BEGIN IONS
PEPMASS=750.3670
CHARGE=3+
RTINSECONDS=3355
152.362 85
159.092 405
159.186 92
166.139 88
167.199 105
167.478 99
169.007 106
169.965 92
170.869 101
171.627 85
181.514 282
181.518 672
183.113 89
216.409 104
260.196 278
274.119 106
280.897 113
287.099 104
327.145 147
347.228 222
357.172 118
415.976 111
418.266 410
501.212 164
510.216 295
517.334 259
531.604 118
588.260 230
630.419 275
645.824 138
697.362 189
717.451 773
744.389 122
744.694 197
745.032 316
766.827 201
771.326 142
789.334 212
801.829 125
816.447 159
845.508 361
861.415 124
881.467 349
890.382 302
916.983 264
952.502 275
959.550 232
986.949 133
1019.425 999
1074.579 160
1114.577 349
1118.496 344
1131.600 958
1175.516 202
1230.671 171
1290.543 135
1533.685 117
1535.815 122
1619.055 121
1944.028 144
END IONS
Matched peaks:
- 159.09: immonium W
- 260.20: y2
- 287.10: internal-GDN
- 347.23: y3
- 418.27: y4
- 501.21: b8-H2O++
- 510.22: b8++
- 517.33: y5
- 588.26: b10++
- 630.42: y6
- 717.45: y7
- 744.69: precursor-NH3+++
- 745.03: precursor-NH3+++ 13C
- 766.83: b13++
- 771.33: b6-H2O
- 789.33: b6
- 801.83: b14-NH3++
- 845.51: y8
- 890.38: b7
- 959.55: y9
- 1019.43: b8
- 1074.58: y10
- 1114.58: y11-NH3
- 1118.50: b9
- 1131.60: y11
- 1175.52: b10
- 1230.67: y12
- 1290.54: b11
Peptide call: EWRDAMTEVGDNQSLVASLK (99%)
Calculated monoisotopic mass: 2248.0794 Da; Error: -0.1 ppm; Explained intensity: 64%; Backbone bonds with an ion: 13 of 19; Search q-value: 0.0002; Neutral mass: 2248.079 Da; Residues the ladder does not order: E1-M6, L19-K20

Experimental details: Organism of origin: Chlamydomonas reinhardtii. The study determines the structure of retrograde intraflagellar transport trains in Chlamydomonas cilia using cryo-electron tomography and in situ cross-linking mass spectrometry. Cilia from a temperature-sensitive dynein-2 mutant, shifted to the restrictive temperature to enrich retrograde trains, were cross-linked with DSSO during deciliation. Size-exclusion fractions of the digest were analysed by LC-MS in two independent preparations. Experimental condition: strain: CC-4422 (dhc1b-3, mt+); genotype: dhc1b-3 temperature-sensitive dynein-2 heavy chain mutant; material: cilia; treatment: 34 °C for 10 hours, in situ DSSO cross-linking; medium: Tris-acetate-phosphate (TAP); extract: DSSO cross-linked peptides, size exclusion chromatography fraction; fraction: SEC C4. Cleavage enzyme: trypsin. Instrument for these spectra: Orbitrap Eclipse.